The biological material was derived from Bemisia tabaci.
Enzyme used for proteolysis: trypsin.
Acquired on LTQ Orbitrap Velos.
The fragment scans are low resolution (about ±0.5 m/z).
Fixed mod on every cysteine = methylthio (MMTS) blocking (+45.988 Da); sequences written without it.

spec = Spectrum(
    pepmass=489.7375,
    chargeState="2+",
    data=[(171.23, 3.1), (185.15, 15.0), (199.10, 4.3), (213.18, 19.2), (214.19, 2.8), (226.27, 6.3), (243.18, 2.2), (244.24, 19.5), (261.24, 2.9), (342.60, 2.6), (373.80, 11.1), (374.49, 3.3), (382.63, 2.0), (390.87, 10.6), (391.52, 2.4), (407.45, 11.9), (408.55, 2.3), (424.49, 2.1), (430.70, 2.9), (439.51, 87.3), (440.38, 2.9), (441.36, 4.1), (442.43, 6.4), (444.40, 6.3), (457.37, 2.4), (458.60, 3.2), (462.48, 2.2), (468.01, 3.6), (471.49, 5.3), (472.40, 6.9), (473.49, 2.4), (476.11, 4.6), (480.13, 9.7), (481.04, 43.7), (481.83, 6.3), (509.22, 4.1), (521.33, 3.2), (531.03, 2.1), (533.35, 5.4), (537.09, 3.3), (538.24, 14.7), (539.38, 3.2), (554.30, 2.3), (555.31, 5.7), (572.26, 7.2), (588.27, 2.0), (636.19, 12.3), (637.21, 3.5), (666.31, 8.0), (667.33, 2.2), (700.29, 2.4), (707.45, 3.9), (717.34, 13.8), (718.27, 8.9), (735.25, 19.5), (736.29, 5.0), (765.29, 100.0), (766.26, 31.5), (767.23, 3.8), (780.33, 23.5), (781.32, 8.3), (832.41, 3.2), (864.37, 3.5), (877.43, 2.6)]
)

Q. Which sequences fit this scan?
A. TPNQMYPK 0.99

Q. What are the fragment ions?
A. b(2) = 199.10; y(2) = 244.24; y(6)^2 = 390.87; y(7)^2 = 439.51; p-18^2 = 481.04; y(4)-17 = 521.33; y(4) = 538.24; y(4) iso1 = 539.38; b(5)-18 = 554.30; b(5) = 572.26; y(5) = 666.31; y(5) iso1 = 667.33; b(6)-18 = 717.34; b(6) = 735.25; b(6) iso1 = 736.29; y(6) = 780.33; y(6) iso1 = 781.32; b(7) = 832.41; y(7) = 877.43

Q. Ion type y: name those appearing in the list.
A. y2, y4, y5, y6 and y7.

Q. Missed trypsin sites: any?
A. Zero.

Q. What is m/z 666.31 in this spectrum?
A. At m/z 666.31 the ion is y(5), which denotes the last 5 residues (QMYPK), charge 1+.